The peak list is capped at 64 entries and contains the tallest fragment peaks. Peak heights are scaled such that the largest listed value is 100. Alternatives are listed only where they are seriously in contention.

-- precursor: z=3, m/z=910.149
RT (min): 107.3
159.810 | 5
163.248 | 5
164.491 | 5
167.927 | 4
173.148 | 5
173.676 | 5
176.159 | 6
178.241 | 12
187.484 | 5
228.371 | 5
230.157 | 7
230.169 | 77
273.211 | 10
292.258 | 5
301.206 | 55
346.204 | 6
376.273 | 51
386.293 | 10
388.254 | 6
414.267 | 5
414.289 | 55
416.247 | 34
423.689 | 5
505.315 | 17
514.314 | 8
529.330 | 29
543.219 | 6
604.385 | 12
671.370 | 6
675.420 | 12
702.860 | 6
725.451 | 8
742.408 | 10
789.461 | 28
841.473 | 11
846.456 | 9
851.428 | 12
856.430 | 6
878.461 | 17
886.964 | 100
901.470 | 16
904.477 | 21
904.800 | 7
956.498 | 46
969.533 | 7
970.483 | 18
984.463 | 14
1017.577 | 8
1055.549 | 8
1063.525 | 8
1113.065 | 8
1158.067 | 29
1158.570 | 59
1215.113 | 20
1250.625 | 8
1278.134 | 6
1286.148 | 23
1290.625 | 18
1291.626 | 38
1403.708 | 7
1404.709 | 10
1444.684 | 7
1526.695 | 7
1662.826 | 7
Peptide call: [TMT6plex]-ALPC[Carbamidomethyl]AVDVRDEQQIN[Deamidated]NAVEK[TMT6plex]
Match confidence: 99%
Other candidates: n/a
Modified residues: a TMT 6/10/11-plex tag on the N-terminus, carbamidomethylation on C4, deamidation on N15 and a TMT 6/10/11-plex tag on K20 | Share of listed intensity explained: 58% | Source protein: Hydroxysteroid dehydrogenase-like protein 2 (HSDL2, A0ABI7WWQ2) | Location: 70-89 | Organism: Felis catus | Residues whose order the peaks leave open: P3-C4, V8-Q13, I14-N15
Annotated peaks:
| m/z | ion |
|---|---|
| 230.169 | tag ion |
| 273.211 | a1 |
| 301.206 | b1 |
| 376.273 | y1 |
| 386.293 | a2 |
| 414.289 | b2 |
| 505.315 | y2 |
| 543.219 | internal PC[Carbamidomethyl]AVD |
| 604.385 | y3 |
| 671.370 | b4 |
| 675.420 | y4 |
| 742.408 | b5 |
| 789.461 | y5 |
| 841.473 | b6 |
| 856.430 | b13²⁺ |
| 886.964 | y13²⁺ |
| 956.498 | b7 |
| 970.483 | b15²⁺ |
| 1017.577 | y7 |
| 1158.067 | y18²⁺ |
| 1158.570 | y18²⁺ M+1 |

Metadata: The sample was sourced from Felis catus. Conditions of this sample: material: kidney cortex. Peptides were produced with trypsin as the protease. The mass spectrometer used for acquisition was Orbitrap Fusion Lumos.